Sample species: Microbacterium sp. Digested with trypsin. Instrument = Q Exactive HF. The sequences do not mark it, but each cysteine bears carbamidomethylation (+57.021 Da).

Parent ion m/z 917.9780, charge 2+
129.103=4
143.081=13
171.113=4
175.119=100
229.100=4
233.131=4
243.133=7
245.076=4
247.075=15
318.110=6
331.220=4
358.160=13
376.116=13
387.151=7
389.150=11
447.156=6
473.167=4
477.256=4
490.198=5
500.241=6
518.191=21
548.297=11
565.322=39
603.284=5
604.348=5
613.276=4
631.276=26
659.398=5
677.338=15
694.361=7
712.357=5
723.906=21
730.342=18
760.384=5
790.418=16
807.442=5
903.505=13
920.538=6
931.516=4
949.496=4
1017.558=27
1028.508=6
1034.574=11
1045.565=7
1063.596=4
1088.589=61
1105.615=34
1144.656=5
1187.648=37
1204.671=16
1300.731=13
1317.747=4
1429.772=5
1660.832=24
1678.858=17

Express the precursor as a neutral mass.
Neutral mass: 1833.941 Da; formula: (m/z − 1.00728) × 2.

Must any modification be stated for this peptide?
The answer is no.

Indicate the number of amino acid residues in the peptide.
It contains 16 residues.

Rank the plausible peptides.
AAMDELVANLIEAYRR - 0.99

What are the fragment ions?
175.119  y1+
331.220  y2+
565.322  y4+
694.361  y5+
807.442  y6+
920.538  y7+
1034.574  y8+
1105.615  y9+
1204.671  y10+
1317.747  y11+
723.906  y12++
143.081  b2+
389.150  b4+
518.191  b5+
631.276  b6+
730.342  b7+
1028.508  b10+
1660.832  b15+
477.256  y3-NH3+
548.297  y4-NH3+
677.338  y5-NH3+
790.418  y6-NH3+
903.505  y7-NH3+
1017.558  y8-NH3+
1088.589  y9-NH3+
1187.648  y10-NH3+
1300.731  y11-NH3+
1429.772  y12-NH3+
613.276  b6-H2O+
490.198  a5+
603.284  a6+
171.113  VA internal
243.133  EL internal
245.076  DE internal
247.075  MD internal
318.110  AMD internal
358.160  DEL internal
376.116  MDE internal
447.156  AMDE internal

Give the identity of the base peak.
At m/z 175.119: y1+, corresponding to the last residue (R), charge 1+.